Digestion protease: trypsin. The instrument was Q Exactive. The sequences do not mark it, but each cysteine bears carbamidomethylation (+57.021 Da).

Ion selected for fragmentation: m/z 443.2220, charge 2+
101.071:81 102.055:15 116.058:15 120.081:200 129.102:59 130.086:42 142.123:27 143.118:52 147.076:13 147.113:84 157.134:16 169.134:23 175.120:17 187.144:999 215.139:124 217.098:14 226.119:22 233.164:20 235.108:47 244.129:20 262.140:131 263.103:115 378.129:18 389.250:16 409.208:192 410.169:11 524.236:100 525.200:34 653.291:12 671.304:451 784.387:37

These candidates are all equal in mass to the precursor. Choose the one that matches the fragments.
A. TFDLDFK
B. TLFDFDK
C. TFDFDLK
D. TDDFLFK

Selected: B, TLFDFDK.

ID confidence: 99%
Peak assignments: 147.11 -> y1, 262.14 -> y2, 409.21 -> y3, 524.24 -> y4, 671.30 -> y5, 784.39 -> y6, 215.14 -> b2, 129.10 -> y1-H2O, 130.09 -> y1-NH3, 244.13 -> y2-H2O, 653.29 -> y5-H2O, 187.14 -> a2, 235.11 -> FD-CO internal, 263.10 -> FD internal, 378.13 -> DFD internal, 410.17 -> FDF internal, 525.20 -> FDFD internal, 120.08 -> imm. F